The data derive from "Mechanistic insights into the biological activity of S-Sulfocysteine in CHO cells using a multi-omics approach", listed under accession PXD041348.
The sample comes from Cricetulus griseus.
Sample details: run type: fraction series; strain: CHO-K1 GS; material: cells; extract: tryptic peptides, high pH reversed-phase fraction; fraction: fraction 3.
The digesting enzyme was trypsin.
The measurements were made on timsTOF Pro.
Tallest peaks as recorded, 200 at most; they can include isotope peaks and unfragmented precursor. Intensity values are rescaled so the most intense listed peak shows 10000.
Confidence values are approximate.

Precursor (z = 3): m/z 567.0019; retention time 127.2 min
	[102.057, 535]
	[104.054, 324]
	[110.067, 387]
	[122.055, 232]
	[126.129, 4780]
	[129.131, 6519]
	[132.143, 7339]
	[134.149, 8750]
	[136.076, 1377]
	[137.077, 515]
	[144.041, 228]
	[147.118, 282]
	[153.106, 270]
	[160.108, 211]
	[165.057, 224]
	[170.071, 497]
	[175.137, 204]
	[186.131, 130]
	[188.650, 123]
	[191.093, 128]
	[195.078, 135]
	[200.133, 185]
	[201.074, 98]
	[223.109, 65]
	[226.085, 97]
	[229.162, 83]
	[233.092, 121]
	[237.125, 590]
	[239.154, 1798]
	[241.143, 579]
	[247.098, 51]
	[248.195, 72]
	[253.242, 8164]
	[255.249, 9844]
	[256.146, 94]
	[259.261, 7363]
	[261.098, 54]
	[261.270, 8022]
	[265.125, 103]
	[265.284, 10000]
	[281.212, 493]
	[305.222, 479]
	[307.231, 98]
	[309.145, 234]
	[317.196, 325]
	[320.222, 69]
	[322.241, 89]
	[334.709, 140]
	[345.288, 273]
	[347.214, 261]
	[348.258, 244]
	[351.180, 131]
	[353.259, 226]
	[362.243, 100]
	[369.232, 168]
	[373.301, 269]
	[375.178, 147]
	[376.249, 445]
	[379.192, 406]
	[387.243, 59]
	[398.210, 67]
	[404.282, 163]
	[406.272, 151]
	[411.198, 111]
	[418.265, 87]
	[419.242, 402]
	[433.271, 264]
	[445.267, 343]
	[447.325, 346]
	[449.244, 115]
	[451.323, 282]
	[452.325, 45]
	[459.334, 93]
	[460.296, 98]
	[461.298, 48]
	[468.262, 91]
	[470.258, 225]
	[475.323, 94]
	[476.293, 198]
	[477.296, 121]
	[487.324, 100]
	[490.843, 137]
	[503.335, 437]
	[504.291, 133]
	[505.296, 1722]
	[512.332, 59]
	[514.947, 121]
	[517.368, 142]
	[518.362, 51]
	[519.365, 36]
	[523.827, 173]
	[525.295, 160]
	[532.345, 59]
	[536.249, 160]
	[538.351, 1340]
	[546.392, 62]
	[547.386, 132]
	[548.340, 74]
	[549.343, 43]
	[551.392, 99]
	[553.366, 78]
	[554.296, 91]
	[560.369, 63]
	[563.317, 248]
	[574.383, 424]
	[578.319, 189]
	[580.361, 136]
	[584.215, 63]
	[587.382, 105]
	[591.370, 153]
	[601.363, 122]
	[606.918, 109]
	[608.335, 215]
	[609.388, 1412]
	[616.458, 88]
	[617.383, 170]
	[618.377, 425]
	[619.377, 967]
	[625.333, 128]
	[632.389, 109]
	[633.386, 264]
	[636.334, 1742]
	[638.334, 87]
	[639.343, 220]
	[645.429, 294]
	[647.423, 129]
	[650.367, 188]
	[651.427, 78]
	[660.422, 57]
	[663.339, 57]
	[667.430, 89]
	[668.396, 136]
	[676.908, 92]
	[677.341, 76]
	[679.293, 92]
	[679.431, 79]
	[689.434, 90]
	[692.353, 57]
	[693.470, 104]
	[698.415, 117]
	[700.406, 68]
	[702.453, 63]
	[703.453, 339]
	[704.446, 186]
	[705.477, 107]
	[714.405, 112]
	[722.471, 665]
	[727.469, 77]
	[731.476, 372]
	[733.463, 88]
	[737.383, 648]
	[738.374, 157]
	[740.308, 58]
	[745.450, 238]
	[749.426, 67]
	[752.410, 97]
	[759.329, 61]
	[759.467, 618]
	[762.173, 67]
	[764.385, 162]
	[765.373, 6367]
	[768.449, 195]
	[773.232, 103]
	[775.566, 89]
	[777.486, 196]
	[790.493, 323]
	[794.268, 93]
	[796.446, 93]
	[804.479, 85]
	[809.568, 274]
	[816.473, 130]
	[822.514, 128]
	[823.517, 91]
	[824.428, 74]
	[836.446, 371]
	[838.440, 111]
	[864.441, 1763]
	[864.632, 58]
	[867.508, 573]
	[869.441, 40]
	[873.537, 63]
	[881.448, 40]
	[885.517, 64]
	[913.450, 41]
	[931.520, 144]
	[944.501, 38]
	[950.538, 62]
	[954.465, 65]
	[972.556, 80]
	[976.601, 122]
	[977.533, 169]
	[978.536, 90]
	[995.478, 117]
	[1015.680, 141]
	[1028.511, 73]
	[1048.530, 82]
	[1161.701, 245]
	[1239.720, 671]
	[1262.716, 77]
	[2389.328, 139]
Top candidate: (tmtpro)-AEMEVLLASK(tmtpro) (confidence 0.99)
Mods: a TMTpro tag on the N-terminus and a TMTpro tag on K10
Chemical formula: C63[13C]14H133N13[15N]4O22S
Theoretical neutral mass: 1697.9883 Da
Error: -2.6 ppm
Intensity explained: 38%
Backbone bonds with an ion: 9 of 9
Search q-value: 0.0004
Neutral mass: 1697.984 Da
Residues the ladder does not order: none
Annotation:
104.05 immonium M
126.13 tag reporter
129.13 tag reporter
132.14 tag reporter
134.15 tag reporter
348.26 a(1)
376.25 b(1)
451.32 y(1)
452.33 y(1) iso1
505.30 b(2)
523.83 y(7)-NH3 2+
532.35 y(7) 2+
538.35 y(2)
591.37 y(3)-H2O
608.34 a(3)
609.39 y(3)
636.33 b(3)
722.47 y(4)
737.38 a(4)
765.37 b(4)
836.45 a(5)
864.44 b(5)
977.53 b(6)
978.54 b(6) iso1